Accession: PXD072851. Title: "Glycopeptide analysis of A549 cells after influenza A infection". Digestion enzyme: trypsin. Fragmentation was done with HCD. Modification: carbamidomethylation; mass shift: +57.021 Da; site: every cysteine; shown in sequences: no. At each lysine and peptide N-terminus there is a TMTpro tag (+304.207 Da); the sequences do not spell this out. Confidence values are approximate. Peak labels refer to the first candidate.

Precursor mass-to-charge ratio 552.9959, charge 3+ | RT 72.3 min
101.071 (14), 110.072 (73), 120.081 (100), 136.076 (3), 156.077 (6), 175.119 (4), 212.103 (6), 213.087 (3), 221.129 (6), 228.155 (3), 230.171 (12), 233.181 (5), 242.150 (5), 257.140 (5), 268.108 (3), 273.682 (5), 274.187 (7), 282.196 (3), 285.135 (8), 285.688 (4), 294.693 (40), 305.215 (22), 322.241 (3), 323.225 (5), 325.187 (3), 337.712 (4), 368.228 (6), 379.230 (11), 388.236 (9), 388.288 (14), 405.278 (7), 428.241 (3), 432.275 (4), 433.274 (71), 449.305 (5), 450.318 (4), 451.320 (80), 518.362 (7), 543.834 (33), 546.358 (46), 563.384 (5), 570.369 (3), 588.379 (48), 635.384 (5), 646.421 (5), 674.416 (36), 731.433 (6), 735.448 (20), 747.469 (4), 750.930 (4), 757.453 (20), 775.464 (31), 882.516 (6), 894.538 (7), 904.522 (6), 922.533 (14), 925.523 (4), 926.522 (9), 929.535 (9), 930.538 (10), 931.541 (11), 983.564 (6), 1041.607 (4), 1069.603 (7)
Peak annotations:
ion	m/z
y1 +K	451.320
y2 +H	588.379
y2²⁺	294.693
y3 +F	735.448
y3²⁺	368.228
y4 +F	882.516
y5 +T	983.564
b1 +Q	433.274
b2 +L	546.358
b3 +Q	674.416
b4 +T	775.464
b5 +F	922.533
b6 +F	1069.603
y2-H2O	570.369
b4-H2O	757.453
b5-H2O	904.522
a1	405.278
a2	518.362
a3	646.421
a4	747.469
a5	894.538
a6	1041.607
internal-LQ	242.150
internal-FH-CO	257.140
internal-FH	285.135
imm(Q)	101.071
imm(H)	110.072
imm(F)	120.081
whole tag	305.215
Best match: QLQTFFHK
Conf.: about even, 50%
Other candidates: QIQTFFHK (about even, 50%)
These differ only by I and L, which have the same mass.
Measured neutral mass: 1655.966 Da